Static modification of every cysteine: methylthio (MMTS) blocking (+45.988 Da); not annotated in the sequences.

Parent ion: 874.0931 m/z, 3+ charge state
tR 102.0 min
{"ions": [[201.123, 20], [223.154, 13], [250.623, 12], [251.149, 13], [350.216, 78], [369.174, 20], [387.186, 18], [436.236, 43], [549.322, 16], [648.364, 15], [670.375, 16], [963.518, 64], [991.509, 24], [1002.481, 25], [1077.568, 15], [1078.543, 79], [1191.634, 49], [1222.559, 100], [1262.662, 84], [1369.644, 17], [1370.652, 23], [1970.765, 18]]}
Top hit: VIHINDSLANSSFGYSDNHISTTK (fairly confident, 90%)
Mods: none; Calculated monoisotopic mass: 2619.2565 Da; Precursor mass error: +0.4 ppm; Share of listed intensity explained: 58%; Bond coverage: 8 of 23; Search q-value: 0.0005; Protein match: Phospholipid-transporting ATPase DRS2 (DRS2, P39524); Residues whose order the peaks leave open: V1-H3, I4-A9, G14-Y15, S16-H19, S21-K24
Marked peaks:
y11	1222.559
b3	350.216
b9	963.518
y4	436.236
y9	1002.481
y12 iso1	1370.652
int SL	201.123
int DSLA	387.186
y12	1369.644
y5	549.322
b10	1077.568
int IH-CO	223.154
int IH	251.149

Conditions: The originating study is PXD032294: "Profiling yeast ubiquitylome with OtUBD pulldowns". The sample under study is from Saccharomyces cerevisiae. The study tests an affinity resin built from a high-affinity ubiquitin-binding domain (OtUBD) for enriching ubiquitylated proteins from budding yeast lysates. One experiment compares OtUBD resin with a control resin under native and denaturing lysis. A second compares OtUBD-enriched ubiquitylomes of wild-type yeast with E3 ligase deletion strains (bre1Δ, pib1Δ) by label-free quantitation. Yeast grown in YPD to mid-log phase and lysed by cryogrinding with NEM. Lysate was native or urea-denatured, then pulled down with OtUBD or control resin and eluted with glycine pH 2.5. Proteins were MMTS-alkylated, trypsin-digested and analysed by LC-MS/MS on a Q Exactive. Conditions of this sample: material: whole cell lysate, affinity pulldown eluate; medium: YPD; time: mid-exponential phase. Peptides were produced with trypsin as the protease. These spectra were measured on Q Exactive.